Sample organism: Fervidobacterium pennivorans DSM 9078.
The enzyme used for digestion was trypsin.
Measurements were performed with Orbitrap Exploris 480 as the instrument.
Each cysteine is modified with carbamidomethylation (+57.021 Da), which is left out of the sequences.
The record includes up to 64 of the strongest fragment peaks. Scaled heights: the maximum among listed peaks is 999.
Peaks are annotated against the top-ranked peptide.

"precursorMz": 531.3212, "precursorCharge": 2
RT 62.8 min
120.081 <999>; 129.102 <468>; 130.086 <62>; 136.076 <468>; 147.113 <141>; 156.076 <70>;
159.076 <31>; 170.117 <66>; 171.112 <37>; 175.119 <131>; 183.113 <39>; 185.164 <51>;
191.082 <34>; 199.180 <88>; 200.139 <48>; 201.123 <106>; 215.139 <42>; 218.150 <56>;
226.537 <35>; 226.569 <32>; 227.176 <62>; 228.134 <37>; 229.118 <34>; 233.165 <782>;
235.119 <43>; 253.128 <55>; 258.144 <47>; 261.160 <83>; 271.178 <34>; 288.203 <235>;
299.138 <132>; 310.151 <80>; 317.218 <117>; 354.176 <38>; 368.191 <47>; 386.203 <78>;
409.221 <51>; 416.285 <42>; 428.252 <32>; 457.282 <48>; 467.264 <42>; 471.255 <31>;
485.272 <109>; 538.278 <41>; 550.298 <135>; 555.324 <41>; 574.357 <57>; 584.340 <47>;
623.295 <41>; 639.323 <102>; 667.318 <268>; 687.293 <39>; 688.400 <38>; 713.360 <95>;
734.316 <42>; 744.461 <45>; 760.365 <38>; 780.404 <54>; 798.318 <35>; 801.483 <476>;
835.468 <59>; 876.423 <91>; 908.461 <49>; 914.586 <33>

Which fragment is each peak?
147.113 = y1+ +K; 218.150 = y2+ +A; 317.218 = y3+ +V; 416.285 = y4+ +V; 574.357 = y6+ +SA; 744.461 = y8+ +GL; 801.483 = y9+ +G; 261.160 = b2+ +FI; 129.102 = y1-H2O+; 130.086 = y1-NH3+; 200.139 = y2-H2O+; 201.123 = y2-NH3+; 233.165 = a2+; 159.076 = SA internal; 171.112 = IG internal; 228.134 = IGG internal; 258.144 = GLS internal; 120.081 = F immonium

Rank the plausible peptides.
FIGGLSAVVAK 0.99

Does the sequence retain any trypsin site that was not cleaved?
It has none.

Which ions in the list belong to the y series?
y1, y2, y3, y4, y6, y8 and y9.

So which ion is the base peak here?
The ion F immonium accounts for m/z 120.081: the immonium ion of phenylalanine.

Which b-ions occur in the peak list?
b2.